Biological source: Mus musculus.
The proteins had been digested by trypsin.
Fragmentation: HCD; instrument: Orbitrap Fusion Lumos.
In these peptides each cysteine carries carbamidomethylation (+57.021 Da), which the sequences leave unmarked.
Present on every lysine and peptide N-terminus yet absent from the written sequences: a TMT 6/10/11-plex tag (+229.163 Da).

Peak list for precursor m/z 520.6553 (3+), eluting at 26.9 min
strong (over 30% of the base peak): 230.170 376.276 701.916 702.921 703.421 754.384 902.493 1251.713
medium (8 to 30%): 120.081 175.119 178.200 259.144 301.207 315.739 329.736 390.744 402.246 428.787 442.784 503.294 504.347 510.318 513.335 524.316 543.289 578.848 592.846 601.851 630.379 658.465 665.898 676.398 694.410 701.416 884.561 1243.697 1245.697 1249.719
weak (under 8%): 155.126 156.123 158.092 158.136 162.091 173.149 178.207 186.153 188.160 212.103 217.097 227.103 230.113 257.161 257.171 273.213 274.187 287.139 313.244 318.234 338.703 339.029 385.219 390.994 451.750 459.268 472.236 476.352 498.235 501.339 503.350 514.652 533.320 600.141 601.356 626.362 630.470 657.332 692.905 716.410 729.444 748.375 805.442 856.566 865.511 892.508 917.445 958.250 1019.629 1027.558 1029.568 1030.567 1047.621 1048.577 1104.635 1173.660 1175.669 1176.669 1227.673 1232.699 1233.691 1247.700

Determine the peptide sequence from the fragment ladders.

The 3+ precursor at m/z 520.6553 corresponds to a neutral mass of 1558.944 Da.

Reading from the C-terminal end, the y series starts at water plus a proton (19.018):
y1 376.276: +357.258 = K(+229.16)
y2 513.335: +137.059 = H
y3 676.398: +163.063 = Y
y4 805.442: +129.044 = E
y5 902.493: +97.051 = P
Last y ion to whole peptide (MH+): 657.46 = a gap that may be A + K(+229.16), after taking off the terminal +229.16 (this step gives no order)

Series: b; read from: N-terminus; start: a proton (1.007):
b1 301.207: +300.200 = A with the terminal +229.16
b2 658.465: +357.258 = K(+229.16)
b4 884.561: +226.096 = a gap that may be E + P (this step gives no order)
b5 1047.621: +163.060 = Y
Last b ion to MH+ minus water: 494.32 = a gap that may be H + K(+229.16) (this step gives no order)

This spectrum was matched to AKPEYHK, which has a computed mass of 1558.944 Da.

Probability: 99%
Ion assignments:
230.170,cleaved tag
257.171,y2^2
273.213,a1
301.207,b1
329.736,b2^2
338.703,y3^2
376.276,y1
442.784,b4^2
451.750,y5^2
513.335,y2
514.652,precursor-H2O^3
524.316,b5^2
592.846,b6^2
630.379,y6^2
630.470,a2
658.465,b2
676.398,y3
805.442,y4
856.566,a4
884.561,b4
902.493,y5
1019.629,a5
1047.621,b5